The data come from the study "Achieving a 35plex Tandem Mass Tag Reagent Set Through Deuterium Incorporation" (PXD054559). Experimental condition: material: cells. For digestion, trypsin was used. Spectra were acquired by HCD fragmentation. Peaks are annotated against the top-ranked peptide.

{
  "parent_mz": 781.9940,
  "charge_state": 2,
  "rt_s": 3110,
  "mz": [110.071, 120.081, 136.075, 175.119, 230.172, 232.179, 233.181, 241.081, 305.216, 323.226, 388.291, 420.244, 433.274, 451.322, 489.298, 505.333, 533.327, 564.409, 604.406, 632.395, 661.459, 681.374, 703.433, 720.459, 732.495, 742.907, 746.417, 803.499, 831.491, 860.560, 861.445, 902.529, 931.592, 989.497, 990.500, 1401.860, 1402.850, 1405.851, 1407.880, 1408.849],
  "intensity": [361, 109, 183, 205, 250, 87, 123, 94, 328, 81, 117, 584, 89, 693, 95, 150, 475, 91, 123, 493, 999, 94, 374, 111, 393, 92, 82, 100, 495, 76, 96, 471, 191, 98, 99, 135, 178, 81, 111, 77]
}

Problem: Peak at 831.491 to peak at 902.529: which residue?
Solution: The step is 71.038; alanine (A) has residue mass 71.037 and matches it.

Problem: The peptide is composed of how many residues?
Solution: The peptide is 9 residues long.

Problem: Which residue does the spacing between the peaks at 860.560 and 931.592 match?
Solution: The gap amounts to 71.032; the matching residue is alanine (A) at residue mass 71.037.

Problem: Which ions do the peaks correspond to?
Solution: y1 +K[TMTpro] = 451.322 | y2 +L = 564.409 | y3 +P = 661.459 | y4 +A = 732.495 | y5 +Q = 860.560 | y6 +A = 931.592 | b1 +[TMTpro]-D = 420.244 | b2 +L = 533.327 | b3 +V = 632.395 | b4 +A = 703.433 | b5 +Q = 831.491 | b6 +A = 902.529 | a2 = 505.333 | a3 = 604.406 | a5 = 803.499 | tag ion = 305.216

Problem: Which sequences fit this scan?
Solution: [TMTpro]-DLVAQAPLK[TMTpro], 0.99

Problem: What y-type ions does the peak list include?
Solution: y1, y2, y3, y4, y5 and y6.

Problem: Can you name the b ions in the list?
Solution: b1, b2, b3, b4, b5 and b6.

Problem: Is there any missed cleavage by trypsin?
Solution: Zero.